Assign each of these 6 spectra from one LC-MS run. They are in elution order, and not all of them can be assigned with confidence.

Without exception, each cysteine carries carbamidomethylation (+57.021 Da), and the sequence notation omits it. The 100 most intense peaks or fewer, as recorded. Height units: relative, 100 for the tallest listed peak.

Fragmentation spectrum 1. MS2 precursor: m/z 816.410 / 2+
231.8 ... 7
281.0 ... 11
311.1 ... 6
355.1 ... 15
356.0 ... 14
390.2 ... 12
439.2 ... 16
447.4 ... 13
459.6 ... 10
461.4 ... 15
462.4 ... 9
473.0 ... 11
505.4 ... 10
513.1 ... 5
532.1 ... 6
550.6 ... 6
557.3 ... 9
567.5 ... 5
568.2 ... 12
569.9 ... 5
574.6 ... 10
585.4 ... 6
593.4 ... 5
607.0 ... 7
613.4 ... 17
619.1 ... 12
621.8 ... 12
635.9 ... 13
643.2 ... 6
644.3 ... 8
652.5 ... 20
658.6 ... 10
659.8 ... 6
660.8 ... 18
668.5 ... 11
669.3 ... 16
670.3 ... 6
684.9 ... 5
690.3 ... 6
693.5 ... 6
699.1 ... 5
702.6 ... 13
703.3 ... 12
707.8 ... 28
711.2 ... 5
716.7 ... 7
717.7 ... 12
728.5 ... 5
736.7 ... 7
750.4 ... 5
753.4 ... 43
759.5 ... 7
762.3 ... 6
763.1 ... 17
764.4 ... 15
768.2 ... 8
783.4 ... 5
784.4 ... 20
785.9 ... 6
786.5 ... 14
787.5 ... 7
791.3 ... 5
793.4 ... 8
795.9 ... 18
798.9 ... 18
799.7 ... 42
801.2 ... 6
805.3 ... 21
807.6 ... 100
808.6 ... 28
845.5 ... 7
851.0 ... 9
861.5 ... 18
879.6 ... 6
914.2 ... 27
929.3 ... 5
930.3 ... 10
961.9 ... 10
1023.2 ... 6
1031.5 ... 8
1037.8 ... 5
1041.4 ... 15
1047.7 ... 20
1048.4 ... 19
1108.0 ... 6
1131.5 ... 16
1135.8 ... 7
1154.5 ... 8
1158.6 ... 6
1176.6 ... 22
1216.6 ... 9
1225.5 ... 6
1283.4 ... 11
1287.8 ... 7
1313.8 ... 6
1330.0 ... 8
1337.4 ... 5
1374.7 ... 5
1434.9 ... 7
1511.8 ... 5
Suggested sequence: QAQQETN[+0.9840]EQIAATAK
Confidence: 0.95
What each peak is:
p-H2O(2+) 807.6
y11 1176.6
y10 1047.7
b7-NH3 784.4
b4-NH3 439.2
b6-NH3 669.3
b9-NH3 1041.4
y5 461.4
y7 702.6
b5-NH3 568.2
y4 390.2
b6-H2O 668.5
y6 574.6
b8 930.3
a5 or y6-NH3 557.3
b10-NH3 1154.5
y12-NH3 1287.8
b3-NH3 311.1
y11-H2O 1158.6
b11-NH3 1225.5
b5 585.4
b6-NH3 M+1 670.3
b12 1313.8
b7 801.2
b7-H2O 783.4

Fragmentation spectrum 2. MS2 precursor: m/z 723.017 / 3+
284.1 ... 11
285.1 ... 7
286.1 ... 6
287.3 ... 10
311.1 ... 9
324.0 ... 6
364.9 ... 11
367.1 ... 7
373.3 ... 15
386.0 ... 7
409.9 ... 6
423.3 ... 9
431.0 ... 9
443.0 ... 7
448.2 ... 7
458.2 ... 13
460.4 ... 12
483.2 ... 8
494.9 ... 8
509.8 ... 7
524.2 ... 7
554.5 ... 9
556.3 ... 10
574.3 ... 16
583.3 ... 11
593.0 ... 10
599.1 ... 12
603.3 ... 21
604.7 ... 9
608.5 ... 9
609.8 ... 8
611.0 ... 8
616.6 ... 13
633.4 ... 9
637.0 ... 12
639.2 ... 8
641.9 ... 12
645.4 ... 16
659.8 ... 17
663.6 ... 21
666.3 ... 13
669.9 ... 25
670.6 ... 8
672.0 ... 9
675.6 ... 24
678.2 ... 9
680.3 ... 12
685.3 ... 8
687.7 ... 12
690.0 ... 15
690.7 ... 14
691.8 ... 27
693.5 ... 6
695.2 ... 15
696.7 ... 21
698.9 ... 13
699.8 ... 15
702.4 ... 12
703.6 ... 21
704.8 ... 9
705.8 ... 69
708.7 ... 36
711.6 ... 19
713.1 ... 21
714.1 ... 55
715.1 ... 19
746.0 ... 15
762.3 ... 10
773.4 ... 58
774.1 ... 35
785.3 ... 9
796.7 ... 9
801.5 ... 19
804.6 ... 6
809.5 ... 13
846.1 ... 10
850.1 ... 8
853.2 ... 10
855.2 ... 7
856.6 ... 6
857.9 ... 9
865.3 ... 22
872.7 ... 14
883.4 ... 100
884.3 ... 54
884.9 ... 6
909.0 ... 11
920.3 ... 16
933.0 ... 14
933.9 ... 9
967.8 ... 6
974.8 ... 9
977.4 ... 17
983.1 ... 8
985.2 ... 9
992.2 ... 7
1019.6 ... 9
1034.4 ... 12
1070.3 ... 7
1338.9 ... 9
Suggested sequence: VDSVGYGESRPVADNATESGR picked at isotope +1
Confidence: 0.99
What each peak is:
y17(2+) 883.4
y15(2+) 773.4
b15(2+) 774.1
b6-H2O or y6-NH3 603.3
b11(2+) 574.3
y9 920.3
y18(2+) 933.0
b5 458.2
b16(2+) 809.5
y13(2+) 680.3
y12(2+) 637.0
y10 1019.6
b7 678.2
y4 448.2
y16(2+) 855.2

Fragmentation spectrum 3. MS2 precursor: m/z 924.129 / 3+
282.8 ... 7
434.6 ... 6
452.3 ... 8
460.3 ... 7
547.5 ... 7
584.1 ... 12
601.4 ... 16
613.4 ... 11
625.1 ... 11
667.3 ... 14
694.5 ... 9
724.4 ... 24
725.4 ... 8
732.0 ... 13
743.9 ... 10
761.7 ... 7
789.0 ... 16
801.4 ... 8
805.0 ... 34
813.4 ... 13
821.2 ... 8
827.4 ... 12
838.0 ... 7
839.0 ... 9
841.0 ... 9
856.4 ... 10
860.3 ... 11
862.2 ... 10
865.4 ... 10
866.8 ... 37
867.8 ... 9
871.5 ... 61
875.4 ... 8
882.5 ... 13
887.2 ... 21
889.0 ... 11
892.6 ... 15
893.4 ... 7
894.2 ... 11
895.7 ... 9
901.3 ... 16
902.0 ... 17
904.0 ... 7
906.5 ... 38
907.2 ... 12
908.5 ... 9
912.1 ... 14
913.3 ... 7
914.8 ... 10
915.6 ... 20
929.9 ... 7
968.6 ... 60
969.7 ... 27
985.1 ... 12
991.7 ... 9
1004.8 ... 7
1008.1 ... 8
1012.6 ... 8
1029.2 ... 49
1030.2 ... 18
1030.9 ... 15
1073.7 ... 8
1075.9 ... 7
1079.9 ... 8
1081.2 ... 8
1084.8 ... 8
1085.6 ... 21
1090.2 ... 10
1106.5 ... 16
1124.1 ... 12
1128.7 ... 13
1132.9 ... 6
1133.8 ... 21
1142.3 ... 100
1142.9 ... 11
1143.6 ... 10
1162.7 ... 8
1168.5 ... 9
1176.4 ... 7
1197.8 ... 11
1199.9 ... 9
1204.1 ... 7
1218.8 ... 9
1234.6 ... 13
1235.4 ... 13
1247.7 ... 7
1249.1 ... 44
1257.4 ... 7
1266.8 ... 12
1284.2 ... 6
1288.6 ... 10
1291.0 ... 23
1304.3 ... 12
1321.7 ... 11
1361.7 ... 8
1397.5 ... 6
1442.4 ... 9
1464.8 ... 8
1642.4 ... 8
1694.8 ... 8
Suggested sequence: STLGKNISIDVCSECHPFYTGKQK picked at isotope +1
Confidence: 0.50
Runners-up: STLGKNLSIDVCSECHPFYTGKQK picked at isotope +1 0.50
What each peak is for the first candidate:
y19(2+) 1142.3
y7 871.5
y8 968.6
y8 M+1 969.7
y6 724.4
b6 601.4
b16-H2O(2+) 892.6
y21(2+) 1234.6
b11 1128.7
y16(2+) 985.1
b14-H2O(2+) 743.9
b12 1288.6
b8 801.4
y6 M+1 725.4
b23(3+) 875.4
b10-NH3 1012.6
y12-NH3 1464.8
y10-H2O 1247.7
y4 460.3
y19(3+) 761.7

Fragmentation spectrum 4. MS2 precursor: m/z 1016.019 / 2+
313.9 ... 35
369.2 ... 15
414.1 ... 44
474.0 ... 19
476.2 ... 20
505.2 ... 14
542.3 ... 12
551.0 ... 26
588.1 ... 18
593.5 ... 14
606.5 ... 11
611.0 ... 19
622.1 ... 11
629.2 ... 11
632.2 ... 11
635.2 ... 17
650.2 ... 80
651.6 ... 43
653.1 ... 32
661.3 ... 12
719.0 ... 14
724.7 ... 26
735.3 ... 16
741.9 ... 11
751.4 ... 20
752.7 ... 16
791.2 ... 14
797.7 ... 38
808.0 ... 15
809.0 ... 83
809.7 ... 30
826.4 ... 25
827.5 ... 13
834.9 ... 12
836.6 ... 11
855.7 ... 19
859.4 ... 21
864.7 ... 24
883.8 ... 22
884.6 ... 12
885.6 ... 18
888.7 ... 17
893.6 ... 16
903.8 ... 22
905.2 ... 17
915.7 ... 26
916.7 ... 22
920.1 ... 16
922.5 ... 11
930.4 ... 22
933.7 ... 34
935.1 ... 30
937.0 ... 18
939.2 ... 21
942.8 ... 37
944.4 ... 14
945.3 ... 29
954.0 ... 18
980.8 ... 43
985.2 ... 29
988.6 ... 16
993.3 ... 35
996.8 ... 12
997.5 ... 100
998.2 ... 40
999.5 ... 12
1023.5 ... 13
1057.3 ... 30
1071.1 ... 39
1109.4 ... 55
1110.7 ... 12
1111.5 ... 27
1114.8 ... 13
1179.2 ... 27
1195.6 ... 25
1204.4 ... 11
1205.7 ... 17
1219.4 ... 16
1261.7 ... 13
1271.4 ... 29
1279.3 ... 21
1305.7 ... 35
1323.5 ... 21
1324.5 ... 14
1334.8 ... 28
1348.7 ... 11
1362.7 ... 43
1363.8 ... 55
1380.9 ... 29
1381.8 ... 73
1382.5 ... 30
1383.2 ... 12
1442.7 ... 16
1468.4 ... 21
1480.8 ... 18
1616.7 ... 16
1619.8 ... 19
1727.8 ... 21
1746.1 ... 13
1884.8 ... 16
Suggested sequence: FHEHVGTLEEVYLNGSAK picked at isotope +1
Confidence: 0.99
What each peak is:
y15(2+) 809.0
b5 650.2
y10 1109.4
b3 414.1
y9 980.8
b4 551.0
y16-H2O 1727.8
y12 1323.5
y5 476.2
y11-NH3 1205.7
y15 1616.7
y7-NH3 735.3
a8 893.6
y12 M+1 1324.5
y16 1746.1
b5-H2O 632.2

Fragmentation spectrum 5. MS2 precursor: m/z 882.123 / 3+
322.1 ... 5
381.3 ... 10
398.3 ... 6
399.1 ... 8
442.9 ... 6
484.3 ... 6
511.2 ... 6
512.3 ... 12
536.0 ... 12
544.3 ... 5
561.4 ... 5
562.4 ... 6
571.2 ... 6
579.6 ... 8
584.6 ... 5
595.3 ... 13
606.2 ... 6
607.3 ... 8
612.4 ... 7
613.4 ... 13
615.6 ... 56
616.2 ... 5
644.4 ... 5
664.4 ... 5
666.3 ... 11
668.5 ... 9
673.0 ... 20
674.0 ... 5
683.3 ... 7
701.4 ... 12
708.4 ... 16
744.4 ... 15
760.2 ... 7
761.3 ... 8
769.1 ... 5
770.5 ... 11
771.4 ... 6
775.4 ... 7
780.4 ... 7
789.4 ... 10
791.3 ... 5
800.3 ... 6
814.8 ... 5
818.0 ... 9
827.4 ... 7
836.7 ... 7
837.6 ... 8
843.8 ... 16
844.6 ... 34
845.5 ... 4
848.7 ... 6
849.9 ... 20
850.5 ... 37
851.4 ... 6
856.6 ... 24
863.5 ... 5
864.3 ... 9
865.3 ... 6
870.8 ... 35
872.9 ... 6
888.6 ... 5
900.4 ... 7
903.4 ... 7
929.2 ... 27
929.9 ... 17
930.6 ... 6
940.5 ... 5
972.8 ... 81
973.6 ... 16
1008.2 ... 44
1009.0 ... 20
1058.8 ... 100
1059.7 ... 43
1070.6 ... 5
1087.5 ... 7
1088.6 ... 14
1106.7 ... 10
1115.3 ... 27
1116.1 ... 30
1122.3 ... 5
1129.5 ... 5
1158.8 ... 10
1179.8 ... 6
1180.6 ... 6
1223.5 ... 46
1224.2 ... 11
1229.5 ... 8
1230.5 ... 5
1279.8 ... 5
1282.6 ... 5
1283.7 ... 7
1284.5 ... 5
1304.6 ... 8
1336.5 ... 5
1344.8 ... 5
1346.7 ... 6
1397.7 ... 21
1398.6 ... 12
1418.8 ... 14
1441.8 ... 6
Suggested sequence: QASEITASGIEAAANAAGQAAAQ[+0.9840]AASGKK
Confidence: 0.75
What each peak is:
y24(2+) 1058.8
y22(2+) 972.8
y14(2+) or b13(2+) 615.6
y27(2+) 1223.5
y23(2+) 1008.2
y21(2+) 929.2
y25(2+) 1115.3
y16-H2O or b15-NH3 1397.7
y15(2+) 673.0
y19(2+) 843.8
y12 1088.6
b6-NH3 613.4
b7 701.4
b5-NH3 512.3
b12 1158.8
y8(2+) 381.3
y8 761.3
b4-NH3 399.1
b13 1229.5
b9-H2O 827.4
b7-H2O 683.3
y10 903.4
b6-H2O 612.4
b11 1087.5
y26(2+) 1179.8
b5-H2O 511.2
b10-H2O 940.5
y6 561.4
b13 M+1 1230.5
y15 1344.8

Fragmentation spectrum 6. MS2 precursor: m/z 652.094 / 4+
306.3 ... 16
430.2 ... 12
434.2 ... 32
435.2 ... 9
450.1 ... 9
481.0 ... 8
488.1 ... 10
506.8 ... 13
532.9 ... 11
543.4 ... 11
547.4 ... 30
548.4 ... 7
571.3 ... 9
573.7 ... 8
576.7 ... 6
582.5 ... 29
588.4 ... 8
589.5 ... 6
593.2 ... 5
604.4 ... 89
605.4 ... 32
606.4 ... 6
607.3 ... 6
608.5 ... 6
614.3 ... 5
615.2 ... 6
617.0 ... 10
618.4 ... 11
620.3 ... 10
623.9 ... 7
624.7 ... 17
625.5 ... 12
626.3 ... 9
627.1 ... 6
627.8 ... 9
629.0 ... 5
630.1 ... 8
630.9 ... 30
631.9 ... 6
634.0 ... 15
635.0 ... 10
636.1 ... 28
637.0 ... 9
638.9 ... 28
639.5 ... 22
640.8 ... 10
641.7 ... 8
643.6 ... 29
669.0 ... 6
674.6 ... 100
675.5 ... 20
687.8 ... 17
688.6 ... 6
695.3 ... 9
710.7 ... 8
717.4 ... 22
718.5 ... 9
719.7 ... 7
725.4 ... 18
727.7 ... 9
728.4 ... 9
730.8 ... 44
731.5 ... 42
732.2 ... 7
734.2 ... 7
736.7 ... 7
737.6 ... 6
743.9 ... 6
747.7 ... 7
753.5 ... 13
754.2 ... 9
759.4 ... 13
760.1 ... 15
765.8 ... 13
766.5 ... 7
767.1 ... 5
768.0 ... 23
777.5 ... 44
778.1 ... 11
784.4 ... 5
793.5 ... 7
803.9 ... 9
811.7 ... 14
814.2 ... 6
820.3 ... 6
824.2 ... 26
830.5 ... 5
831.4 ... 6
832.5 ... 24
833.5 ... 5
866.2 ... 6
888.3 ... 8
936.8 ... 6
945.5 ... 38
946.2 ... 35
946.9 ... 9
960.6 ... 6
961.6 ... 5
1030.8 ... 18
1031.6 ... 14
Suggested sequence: M[+15.9949]QAEAQAKAEAAAAAGVAFLAENAKR picked at isotope +1
Confidence: 0.99
What each peak is:
y15(2+) 730.8
y24(3+) 777.5
b9 945.5
b5 547.4
y14(2+) 695.3
b7-H2O 728.4
b17(2+) 793.5
b5 M+1 548.4
y18(2+) 866.2
b16(2+) 743.9

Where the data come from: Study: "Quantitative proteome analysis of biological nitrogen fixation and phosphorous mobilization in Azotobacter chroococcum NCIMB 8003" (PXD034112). Label-free quantitative proteomics of the free-living diazotroph Azotobacter chroococcum grown under nitrogen-fixing (diazotrophic) and/or phosphorus-mobilizing conditions. Cells were sampled at matched growth and consumption rates to compare proteome changes between conditions. The dataset was later reanalysed to test how statistical methods affect functional enrichment. The sample: organism: Azotobacter chroococcum; strain: NCIMB 8003; material: cells. Proteolysis: trypsin. Run on Orbitrap Fusion, fragmented with CID. Fragments were measured at unit resolution, so match them within 0.5 m/z.